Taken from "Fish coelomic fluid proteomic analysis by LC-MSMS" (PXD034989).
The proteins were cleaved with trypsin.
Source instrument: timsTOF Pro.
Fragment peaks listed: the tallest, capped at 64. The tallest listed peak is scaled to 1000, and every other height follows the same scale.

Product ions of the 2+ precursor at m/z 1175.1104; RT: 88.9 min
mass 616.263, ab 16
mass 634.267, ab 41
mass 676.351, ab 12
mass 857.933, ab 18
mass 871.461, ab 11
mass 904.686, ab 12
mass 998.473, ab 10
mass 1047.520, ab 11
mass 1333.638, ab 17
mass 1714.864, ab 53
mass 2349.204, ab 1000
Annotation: none made
Match: TYVYNYEALLLGGLPHEGLAR [60%]
Measured neutral mass: 2348.206 Da